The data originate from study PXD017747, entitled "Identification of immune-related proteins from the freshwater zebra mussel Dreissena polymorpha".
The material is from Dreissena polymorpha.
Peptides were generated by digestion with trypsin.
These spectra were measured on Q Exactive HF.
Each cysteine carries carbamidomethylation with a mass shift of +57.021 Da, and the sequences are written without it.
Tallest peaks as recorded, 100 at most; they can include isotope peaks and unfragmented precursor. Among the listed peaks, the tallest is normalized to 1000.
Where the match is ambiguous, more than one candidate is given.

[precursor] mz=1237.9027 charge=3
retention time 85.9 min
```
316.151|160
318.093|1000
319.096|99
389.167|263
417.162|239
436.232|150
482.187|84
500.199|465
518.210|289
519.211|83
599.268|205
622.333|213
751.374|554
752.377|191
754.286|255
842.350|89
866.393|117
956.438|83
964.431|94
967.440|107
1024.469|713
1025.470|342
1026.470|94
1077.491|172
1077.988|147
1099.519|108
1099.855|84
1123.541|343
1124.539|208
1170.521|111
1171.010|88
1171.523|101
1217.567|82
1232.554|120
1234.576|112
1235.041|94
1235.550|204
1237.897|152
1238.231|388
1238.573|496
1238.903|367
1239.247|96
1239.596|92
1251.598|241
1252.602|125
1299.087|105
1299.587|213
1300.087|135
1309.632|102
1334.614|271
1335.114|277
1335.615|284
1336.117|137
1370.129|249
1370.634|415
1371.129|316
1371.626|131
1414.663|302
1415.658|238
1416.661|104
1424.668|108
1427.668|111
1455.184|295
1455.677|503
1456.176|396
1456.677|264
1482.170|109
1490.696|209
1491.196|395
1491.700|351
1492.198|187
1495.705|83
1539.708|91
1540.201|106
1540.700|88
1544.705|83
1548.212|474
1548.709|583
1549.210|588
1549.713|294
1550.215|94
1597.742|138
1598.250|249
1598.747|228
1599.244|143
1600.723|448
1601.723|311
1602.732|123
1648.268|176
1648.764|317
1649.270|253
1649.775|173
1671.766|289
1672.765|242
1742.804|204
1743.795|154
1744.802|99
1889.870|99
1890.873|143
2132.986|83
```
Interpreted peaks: 316.151 is internal DVT | 318.093 is b3+ | 319.096 is b3+ iso1 | 389.167 is a4+ | 417.162 is b4+ | 436.232 is y3+ | 500.199 is b5-H2O+ | 518.210 is b5+ | 519.211 is b5+ iso1 | 599.268 is b6-H2O+ | 622.333 is y5+ | 751.374 is y6+ | 752.377 is y6+ iso1 | 842.350 is b9-H2O+ | 866.393 is y7+ | 967.440 is y8+ | 1024.469 is y9+ | 1025.470 is y9+ iso1 | 1026.470 is y9+ iso2 | 1123.541 is y10+ | 1124.539 is y10+ iso1 | 1170.521 is y21++ | 1234.576 is y11-NH3+ | 1235.041 is y22++ | 1235.550 is y22++ iso1 | 1237.897 is precursor+++ | 1238.231 is precursor+++ iso1 | 1238.573 is precursor+++ iso2 | 1238.903 is precursor+++ iso3 | 1251.598 is y11+ | 1252.602 is y11+ iso1 | 1299.087 is y23++ | 1299.587 is y23++ iso1 | 1300.087 is y23++ iso2 | 1334.614 is y24++ | 1335.114 is y24++ iso1 | 1335.615 is y24++ iso2 | 1336.117 is y24++ iso3 | 1370.129 is y25++ | 1370.634 is y25++ iso1 | 1371.129 is y25++ iso2 | 1371.626 is y25++ iso3 | 1414.663 is y12+ | 1415.658 is y12+ iso1 | 1416.661 is y12+ iso2 | 1455.184 is y27++ | 1455.677 is y27++ iso1 | 1456.176 is y27++ iso2 | 1456.677 is y27++ iso3 | 1482.170 is y28-NH3++ | 1490.696 is y28++ | 1491.196 is y28++ iso1 | 1491.700 is y28++ iso2 | 1492.198 is y28++ iso3 | 1539.708 is y29-NH3++ | 1540.201 is y29-NH3++ iso1 | 1540.700 is y29-NH3++ iso2 | 1548.212 is y29++ | 1548.709 is y29++ iso1 | 1549.210 is y29++ iso2 | 1549.713 is y29++ iso3 | 1597.742 is y30++ | 1598.250 is y30++ iso1 | 1598.747 is y30++ iso2 | 1599.244 is y30++ iso3 | 1600.723 is y14+ | 1601.723 is y14+ iso1 | 1602.732 is y14+ iso2 | 1648.268 is y31++ | 1648.764 is y31++ iso1 | 1649.270 is y31++ iso2 | 1649.775 is y31++ iso3 | 1671.766 is y15+ | 1672.765 is y15+ iso1 | 1742.804 is y16+ | 1743.795 is y16+ iso1 | 1744.802 is y16+ iso2 | 1889.870 is y17+ | 1890.873 is y17+ iso1
Ranking:
1. SDDVTVDAGLAAKEADELFAAGEYQVGTDESVFNR plus a sodium ion in place of a proton (+21.982 Da), site not determined (very likely)
From protein: Annexin (DPMN_098065, A0A9D4R6A9); Measured neutral mass: 3710.686 Da